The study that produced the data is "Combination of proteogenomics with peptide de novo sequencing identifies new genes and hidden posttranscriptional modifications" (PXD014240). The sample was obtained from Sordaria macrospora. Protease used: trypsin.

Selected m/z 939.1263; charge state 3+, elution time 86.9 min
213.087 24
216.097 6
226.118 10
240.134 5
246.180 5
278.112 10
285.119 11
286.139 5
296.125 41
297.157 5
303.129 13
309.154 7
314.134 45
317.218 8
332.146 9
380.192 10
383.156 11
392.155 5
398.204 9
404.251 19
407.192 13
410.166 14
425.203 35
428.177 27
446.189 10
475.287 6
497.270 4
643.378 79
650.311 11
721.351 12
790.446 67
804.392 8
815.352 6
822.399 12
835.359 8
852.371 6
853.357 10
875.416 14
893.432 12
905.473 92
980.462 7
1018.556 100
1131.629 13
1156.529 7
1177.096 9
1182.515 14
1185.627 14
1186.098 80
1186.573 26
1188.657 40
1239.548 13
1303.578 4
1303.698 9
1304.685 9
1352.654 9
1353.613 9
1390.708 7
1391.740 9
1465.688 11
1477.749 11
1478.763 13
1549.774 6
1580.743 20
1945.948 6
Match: [Acetyl]-TSTNPPTEPQATASSDGLLDFPAASAVK
ID confidence: 99%
Precursor error: +0.4 ppm
Explained intensity: 64%
Bonds covered: 15 of 27
Labelled peaks: {"213.09": "b2-H2O", "216.10": "int TN", "226.12": "int PQ", "240.13": "int PAA", "246.18": "y2", "285.12": "int STN-H2O", "286.14": "int DGL", "297.16": "int PQA", "303.13": "int STN", "309.15": "int NPP", "314.13": "b3-H2O", "317.22": "y3", "332.15": "b3", "398.20": "int PQAT", "404.25": "y4", "425.20": "int PPTE", "428.18": "b4-H2O", "446.19": "b4", "475.29": "y5", "497.27": "int PAASAV", "643.38": "y7", "650.31": "int PPTEPQ", "790.45": "y8", "852.37": "b8-H2O", "853.36": "b8-NH3", "905.47": "y9", "1018.56": "y10", "1131.63": "y11", "1177.10": "y24-NH3 2+", "1188.66": "y12", "1303.70": "y13", "1390.71": "y14", "1477.75": "y15", "1478.76": "y15 isotope"}